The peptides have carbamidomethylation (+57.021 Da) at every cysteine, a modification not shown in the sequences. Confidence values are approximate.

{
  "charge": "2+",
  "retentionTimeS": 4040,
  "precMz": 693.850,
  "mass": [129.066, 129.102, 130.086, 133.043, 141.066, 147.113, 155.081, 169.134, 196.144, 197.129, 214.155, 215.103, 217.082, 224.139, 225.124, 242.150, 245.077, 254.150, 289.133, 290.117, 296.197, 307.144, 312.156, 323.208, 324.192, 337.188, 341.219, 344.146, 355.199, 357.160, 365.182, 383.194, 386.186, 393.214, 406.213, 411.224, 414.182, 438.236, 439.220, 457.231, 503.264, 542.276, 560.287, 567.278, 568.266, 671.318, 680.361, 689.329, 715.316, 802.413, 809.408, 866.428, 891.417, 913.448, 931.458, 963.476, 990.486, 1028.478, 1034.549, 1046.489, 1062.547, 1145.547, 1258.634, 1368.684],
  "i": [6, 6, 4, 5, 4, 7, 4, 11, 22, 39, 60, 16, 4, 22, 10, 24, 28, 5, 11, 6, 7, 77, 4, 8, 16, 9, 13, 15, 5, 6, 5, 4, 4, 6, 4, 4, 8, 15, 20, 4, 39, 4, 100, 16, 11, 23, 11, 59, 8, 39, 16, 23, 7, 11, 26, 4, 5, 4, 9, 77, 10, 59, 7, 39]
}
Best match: QLVDEIEGPVCK
ID confidence: almost certain
Calculated mass: 1385.6861 Da; Cleavages seen: 11 of 11; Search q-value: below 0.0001; Neutral mass: 1385.685 Da
Ion assignments:
- y1-18, 129.102
- y1-17, 130.086
- imm C(cam), 133.043
- y1, 147.113
- internal-GP, 155.081
- internal-PV-28, 169.134
- internal-PV, 197.129
- a2, 214.155
- internal-VD, 215.103
- internal-DE-28, 217.082
- b2-18, 224.139
- b2-17, 225.124
- b2, 242.150
- internal-DE, 245.077
- internal-GPV, 254.150
- y2-18, 289.133
- y2-17, 290.117
- y2, 307.144
- b3-18, 323.208
- b3-17, 324.192
- b3, 341.219
- internal-VDE, 344.146
- internal-PVC, 357.160
- internal-EGPV, 383.194
- y3, 406.213
- internal-GPVC, 414.182
- b4-18, 438.236
- b4-17, 439.220
- y8-18(2+), 457.231
- y4, 503.264
- y5, 560.287
- b5-18, 567.278
- b5-17, 568.266
- y6-18, 671.318
- b6-18, 680.361
- y6, 689.329
- y7, 802.413
- b7-18, 809.408
- b8-18, 866.428
- y8-18, 913.448
- y8, 931.458
- b9-18, 963.476
- y9-18, 1028.478
- y9, 1046.489
- b10-18, 1062.547
- y10, 1145.547
- y11, 1258.634

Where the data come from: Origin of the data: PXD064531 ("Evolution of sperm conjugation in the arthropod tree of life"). Experimental condition: organism: Cuerna striata; material: spermatostyles (pooled from several males); extract: SDS-PAGE gel slice, in-gel tryptic digest; fraction: gel slice 2. The enzyme used for digestion was trypsin. The instrument was Orbitrap Fusion Lumos.